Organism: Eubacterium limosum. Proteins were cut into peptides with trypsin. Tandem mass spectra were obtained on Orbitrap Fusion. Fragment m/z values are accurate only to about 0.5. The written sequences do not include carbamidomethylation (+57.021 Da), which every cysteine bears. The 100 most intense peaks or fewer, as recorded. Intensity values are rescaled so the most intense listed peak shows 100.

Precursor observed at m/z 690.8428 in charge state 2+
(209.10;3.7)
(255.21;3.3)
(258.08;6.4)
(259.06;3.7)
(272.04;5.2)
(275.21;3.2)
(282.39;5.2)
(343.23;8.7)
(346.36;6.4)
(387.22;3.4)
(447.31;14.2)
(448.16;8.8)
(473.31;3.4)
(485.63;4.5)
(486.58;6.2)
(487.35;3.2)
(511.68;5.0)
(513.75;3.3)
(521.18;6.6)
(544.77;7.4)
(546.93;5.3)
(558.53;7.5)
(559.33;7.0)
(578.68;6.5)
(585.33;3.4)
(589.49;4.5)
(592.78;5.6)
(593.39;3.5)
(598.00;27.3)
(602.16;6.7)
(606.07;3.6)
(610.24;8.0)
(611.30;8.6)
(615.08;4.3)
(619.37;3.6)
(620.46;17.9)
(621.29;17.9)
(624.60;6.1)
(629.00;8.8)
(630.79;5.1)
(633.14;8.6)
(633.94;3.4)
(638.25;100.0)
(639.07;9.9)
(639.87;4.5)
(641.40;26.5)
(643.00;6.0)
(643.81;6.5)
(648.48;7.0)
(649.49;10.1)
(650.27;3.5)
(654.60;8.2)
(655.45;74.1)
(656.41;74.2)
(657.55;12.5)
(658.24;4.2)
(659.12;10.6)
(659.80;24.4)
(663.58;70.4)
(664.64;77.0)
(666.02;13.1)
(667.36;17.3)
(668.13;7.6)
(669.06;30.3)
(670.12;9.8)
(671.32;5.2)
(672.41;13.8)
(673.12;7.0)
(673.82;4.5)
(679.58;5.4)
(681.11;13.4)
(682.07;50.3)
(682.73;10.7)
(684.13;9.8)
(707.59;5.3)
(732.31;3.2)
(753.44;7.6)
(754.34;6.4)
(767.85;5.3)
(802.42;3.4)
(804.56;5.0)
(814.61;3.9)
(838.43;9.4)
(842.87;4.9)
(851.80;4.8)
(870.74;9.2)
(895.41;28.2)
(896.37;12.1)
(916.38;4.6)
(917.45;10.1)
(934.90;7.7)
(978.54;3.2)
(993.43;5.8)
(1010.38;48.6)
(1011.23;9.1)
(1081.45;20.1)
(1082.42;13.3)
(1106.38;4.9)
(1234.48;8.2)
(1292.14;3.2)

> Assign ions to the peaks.
275.21 y2+ +QK, 346.36 y3+ +A, 447.31 y4+ +T, 610.24 y5+ +Y, 838.43 y7+ +NN, 895.41 y8+ +G, 1010.38 y9+ +D, 1081.45 y10+ +A, 598.00 y11++ +L, 641.40 y12++ +S, 1106.38 b11+, 1234.48 b12+ +Q, 258.08 y2-NH3+, 993.43 y9-NH3+, 753.44 b8-H2O+, 916.38 b9-H2O+, 917.45 b9-NH3+, 343.23 a4+, 682.07 precursor-H2O++, 896.37 y8+ 13C, 1011.23 y9+ 13C, 1082.42 y10+ 13C

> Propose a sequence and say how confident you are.
VSLADGNNYTAQK - confident

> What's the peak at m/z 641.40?
At m/z 641.40: y12++, corresponding to the last 12 residues (SLADGNNYTAQK), charge 2+.

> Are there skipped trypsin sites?
None were missed.